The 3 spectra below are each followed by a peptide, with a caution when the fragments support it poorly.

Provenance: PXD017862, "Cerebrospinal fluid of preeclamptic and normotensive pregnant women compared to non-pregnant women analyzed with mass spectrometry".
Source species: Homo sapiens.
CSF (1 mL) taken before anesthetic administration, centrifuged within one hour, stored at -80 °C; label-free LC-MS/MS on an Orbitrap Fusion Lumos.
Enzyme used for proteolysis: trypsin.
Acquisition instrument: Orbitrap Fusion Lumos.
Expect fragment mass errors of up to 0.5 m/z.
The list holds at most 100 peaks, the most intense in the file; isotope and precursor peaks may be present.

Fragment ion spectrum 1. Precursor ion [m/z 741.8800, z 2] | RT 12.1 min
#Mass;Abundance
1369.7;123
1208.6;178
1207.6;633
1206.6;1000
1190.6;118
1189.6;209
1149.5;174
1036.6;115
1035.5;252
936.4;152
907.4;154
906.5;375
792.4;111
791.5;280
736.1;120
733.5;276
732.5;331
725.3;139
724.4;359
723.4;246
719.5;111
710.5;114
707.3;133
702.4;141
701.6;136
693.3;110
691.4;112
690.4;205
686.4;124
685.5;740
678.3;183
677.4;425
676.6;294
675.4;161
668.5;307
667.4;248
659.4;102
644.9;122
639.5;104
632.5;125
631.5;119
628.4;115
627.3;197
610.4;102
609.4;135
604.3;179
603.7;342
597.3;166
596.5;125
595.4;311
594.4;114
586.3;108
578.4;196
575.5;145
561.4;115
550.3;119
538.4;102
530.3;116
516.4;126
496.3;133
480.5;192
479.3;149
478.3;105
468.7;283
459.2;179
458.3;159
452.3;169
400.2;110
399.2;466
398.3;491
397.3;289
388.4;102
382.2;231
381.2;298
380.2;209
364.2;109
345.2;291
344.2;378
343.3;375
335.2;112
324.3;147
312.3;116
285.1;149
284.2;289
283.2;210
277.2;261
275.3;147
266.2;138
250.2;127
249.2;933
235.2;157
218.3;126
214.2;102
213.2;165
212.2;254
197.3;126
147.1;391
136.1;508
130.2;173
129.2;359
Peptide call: IYGNQ[Deamidated]DTSSQLKK (moderate) / IYGNQDTSSQ[Deamidated]LKK (very low)
Positional isomers that this scan does not fully resolve.
Species: Homo sapiens
Peak assignments for the leading candidate: 1206.6 -> y11 | 249.2 -> a2 | 685.5 -> y12(2+) | 1207.6 -> y11 M+1 | 136.1 -> Imm-Y | 147.1 -> y1 | 906.5 -> y8 | 603.7 -> y11(2+) | 732.5 -> p-H2O(2+) | 791.5 -> y7 | 277.2 -> b2 | 1035.5 -> y9 | 1189.6 -> y11-NH3 | 690.4 -> y6 | 1149.5 -> y10 | 907.4 -> y8 M+1 | 275.3 -> y2 | 575.5 -> y10(2+) | 516.4 -> y4 | 1369.7 -> y12 | 1190.6 -> y11-NH3 M+1 | 1036.6 -> y9 M+1 | 691.4 -> y6 M+1 | 792.4 -> y7 M+1 | 586.3 -> y5-NH3 | 388.4 -> y3

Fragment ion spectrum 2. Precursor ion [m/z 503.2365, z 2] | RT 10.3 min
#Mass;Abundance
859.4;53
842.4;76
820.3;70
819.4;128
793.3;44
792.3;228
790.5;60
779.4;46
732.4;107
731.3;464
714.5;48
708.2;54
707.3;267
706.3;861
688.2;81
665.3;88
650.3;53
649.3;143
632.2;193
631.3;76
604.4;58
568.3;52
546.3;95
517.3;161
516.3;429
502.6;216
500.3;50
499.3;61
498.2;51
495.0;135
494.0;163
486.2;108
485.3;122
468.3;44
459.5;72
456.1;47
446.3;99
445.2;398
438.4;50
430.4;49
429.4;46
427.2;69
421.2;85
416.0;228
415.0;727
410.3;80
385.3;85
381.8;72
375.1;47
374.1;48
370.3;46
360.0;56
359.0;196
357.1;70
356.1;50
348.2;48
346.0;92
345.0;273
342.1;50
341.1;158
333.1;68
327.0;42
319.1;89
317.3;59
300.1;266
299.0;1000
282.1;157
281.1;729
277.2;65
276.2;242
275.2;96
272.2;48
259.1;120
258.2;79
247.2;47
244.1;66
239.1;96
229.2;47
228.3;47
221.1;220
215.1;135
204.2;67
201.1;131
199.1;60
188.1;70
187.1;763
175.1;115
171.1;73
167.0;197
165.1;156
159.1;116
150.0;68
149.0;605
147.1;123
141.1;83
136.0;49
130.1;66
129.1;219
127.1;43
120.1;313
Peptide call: ADIGCTPGSGK (very high)
Molecular formula: C40H68N12O16S | Explained intensity: 27% | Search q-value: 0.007 | Species: Homo sapiens
Peak assignments: 706.3 -> y8 | 187.1 -> b2 | 445.2 -> y5 | 707.3 -> y8 M+1 | 129.1 -> y1-H2O | 632.2 -> y7-NH3 | 649.3 -> y7 | 819.4 -> y9 | 147.1 -> y1 | 159.1 -> a2 | 446.3 -> y5 M+1 | 546.3 -> y6 | 410.3 -> y9(2+) | 631.3 -> y7-H2O | 357.1 -> b4 | 820.3 -> y9 M+1 | 427.2 -> y5-H2O | 204.2 -> y2 | 650.3 -> y7 M+1 | 859.4 -> b10 | 348.2 -> y4 | 272.2 -> a3

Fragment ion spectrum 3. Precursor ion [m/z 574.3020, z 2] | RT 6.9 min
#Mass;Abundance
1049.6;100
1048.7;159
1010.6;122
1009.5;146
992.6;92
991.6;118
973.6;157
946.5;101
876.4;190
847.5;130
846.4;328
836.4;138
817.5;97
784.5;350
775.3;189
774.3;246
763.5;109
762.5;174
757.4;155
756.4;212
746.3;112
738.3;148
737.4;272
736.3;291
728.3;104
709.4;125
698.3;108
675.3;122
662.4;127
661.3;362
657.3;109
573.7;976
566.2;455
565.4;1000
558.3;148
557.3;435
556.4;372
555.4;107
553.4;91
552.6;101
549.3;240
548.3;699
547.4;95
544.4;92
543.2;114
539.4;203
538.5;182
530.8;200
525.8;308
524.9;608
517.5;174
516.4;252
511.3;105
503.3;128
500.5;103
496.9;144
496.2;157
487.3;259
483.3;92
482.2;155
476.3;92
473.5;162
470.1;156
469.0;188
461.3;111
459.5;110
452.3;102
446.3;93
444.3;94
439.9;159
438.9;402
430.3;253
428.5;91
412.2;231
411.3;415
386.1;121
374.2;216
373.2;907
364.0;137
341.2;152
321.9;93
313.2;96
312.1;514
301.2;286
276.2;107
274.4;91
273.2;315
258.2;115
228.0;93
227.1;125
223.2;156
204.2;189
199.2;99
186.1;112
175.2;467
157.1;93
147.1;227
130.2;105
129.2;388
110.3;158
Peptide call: VGN[Deamidated]NTIHVHR (very high)
Molecular formula: C48H78N18O15 | Explained intensity: 30% | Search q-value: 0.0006 | Species: Homo sapiens
Peak assignments: 565.4 -> p-H2O(2+) | 548.3 -> y4 | 524.9 -> y9(2+) | 312.1 -> y2 | 175.2 -> y1 | 411.3 -> y3 | 438.9 -> y7(2+) | 129.2 -> a2 | 661.3 -> y5 | 549.3 -> y4 M+1 | 876.4 -> y7 | 762.5 -> y6 | 973.6 -> b9 | 836.4 -> b8 | 662.4 -> y5 M+1 | 386.1 -> b4 | 991.6 -> y8 | 763.5 -> y6 M+1 | 157.1 -> b2 | 992.6 -> y8 M+1